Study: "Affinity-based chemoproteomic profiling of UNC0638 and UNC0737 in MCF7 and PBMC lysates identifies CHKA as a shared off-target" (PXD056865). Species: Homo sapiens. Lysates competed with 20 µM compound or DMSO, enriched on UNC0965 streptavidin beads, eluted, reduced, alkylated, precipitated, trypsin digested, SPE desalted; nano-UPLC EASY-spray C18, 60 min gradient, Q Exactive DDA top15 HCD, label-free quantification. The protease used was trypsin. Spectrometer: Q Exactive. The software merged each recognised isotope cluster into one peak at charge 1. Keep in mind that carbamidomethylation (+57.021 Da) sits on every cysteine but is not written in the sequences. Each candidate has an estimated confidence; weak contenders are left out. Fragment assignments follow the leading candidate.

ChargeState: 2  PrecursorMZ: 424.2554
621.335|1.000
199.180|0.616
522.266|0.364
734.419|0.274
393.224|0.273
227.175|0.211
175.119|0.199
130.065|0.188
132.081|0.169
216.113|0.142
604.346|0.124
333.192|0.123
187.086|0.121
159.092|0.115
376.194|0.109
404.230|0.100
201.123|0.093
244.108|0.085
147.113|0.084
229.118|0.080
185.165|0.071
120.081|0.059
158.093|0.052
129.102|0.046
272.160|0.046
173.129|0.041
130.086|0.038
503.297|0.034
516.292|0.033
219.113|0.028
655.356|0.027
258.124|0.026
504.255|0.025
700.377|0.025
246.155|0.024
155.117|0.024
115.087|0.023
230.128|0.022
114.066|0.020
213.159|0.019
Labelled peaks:
| m/z | ion |
|---|---|
| 175.119 | y1 |
| 246.155 | y2 |
| 393.224 | y3 |
| 522.266 | y4 |
| 621.335 | y5 |
| 734.419 | y6 |
| 227.175 | b2 |
| 158.093 | y1-NH3 |
| 376.194 | y3-NH3 |
| 504.255 | y4-H2O |
| 199.180 | a2 |
| 185.165 | internal LV-CO |
| 201.123 | internal VE-CO |
| 213.159 | internal LV |
| 219.113 | internal FA |
| 229.118 | internal VE |
| 120.081 | imm(F) |
Ranked matches:
  LLVEFAR [confident, 99%]
PTMs: none; Calculated monoisotopic mass: 846.4963 Da; Error: -0.1 ppm; Bonds covered: 6 of 6; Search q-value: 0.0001; From protein: ATP-dependent RNA helicase DDX54 (DDX54, Q8TDD1); Location: 284-290; Protein's organism: Homo sapiens; Precursor neutral mass: 846.496 Da; Order taken from the database: none